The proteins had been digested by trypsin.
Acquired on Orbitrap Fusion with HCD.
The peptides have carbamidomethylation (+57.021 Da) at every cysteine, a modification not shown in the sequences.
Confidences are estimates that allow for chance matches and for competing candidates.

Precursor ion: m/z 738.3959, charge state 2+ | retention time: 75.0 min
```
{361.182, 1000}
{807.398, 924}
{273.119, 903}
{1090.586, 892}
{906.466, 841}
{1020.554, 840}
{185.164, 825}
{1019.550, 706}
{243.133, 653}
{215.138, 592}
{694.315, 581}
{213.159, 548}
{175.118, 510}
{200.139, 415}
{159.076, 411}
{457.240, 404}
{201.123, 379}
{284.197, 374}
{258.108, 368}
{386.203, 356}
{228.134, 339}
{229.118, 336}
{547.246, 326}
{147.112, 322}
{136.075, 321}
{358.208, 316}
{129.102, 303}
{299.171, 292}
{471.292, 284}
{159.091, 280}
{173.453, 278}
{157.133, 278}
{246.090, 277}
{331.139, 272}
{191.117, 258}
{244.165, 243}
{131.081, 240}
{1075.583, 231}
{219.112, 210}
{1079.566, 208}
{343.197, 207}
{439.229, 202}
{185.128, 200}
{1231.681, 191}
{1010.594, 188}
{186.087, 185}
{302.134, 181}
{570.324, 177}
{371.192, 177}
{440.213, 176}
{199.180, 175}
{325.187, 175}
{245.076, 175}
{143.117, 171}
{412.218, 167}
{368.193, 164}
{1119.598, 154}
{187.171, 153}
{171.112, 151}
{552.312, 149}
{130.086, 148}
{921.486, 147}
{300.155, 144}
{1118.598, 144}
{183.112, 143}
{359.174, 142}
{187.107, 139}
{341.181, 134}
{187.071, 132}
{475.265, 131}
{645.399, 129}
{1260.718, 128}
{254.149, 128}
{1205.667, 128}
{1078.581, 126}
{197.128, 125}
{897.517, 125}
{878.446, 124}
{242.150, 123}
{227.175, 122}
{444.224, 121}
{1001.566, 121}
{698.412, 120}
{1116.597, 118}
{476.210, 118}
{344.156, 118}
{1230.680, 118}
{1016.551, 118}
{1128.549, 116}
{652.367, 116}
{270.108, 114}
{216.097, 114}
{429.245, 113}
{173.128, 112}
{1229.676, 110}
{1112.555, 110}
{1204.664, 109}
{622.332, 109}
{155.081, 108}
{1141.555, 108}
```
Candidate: SANIALVLFADGER
P(correct): 99%
Lower-ranked matches: n/a
Modifications: none
Chemical formula: C65H106N18O21
Backbone bonds with an ion: 11 of 13
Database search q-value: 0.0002
Fragment annotation: 131.081 = a2, 159.076 = b2, 175.118 = y1, 273.119 = b3, 284.197 = internal ALV, 299.171 = internal ANI, 344.156 = y3-NH3, 358.208 = a4, 361.182 = y3, 368.193 = b4-H2O, 386.203 = b4, 429.245 = a5, 439.229 = b5-H2O, 440.213 = b5-NH3, 457.240 = b5, 476.210 = y4, 547.246 = y5, 552.312 = b6-H2O, 570.324 = b6, 652.367 = b7-NH3, 694.315 = y6, 807.398 = y7, 906.466 = y8, 1019.550 = y9, 1020.554 = y9+i, 1090.586 = y10